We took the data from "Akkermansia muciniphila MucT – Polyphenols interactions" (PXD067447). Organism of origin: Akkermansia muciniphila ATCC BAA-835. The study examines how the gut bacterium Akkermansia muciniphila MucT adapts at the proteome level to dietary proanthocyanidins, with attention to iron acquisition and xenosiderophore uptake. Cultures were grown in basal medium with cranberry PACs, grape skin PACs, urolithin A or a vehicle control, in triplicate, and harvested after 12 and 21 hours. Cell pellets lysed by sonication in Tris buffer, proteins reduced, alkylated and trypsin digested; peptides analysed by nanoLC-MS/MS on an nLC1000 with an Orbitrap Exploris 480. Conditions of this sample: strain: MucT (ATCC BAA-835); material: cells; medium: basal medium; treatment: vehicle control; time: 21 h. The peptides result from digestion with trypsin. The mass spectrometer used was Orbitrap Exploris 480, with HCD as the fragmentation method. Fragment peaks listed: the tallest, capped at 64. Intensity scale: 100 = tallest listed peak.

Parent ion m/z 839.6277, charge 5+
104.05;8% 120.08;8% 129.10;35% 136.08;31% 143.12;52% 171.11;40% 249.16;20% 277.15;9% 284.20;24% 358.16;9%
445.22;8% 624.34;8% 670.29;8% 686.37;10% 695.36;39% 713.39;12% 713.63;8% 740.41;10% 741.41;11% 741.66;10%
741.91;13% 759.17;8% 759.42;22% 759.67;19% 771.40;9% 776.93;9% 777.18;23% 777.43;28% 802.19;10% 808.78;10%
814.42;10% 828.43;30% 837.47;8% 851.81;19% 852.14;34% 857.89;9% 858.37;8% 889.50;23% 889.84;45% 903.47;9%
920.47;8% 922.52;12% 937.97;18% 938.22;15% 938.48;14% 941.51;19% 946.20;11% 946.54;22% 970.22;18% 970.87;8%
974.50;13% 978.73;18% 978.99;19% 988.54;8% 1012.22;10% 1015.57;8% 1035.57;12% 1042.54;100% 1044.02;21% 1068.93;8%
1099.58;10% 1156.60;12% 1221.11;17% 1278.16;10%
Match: AVIYADNDRLGSTYTIEDIPAELKEEAELAYHELVSR (0.60)
Measured neutral mass: 4193.102 Da
Fragment annotation: 1042.54 [y18++] | 143.12 [a2] | 171.11 [b2] | 695.36 [y18+++] | 136.08 [Y immonium] | 828.43 [y14-H2O++] | 284.20 [b3] | 1221.11 [y21++] | 974.50 [y8] | 1156.60 [y20++] | 814.42 [y21+++] | 740.41 [y6] | 903.47 [y7] | 771.40 [y20+++] | 358.16 [internal IED]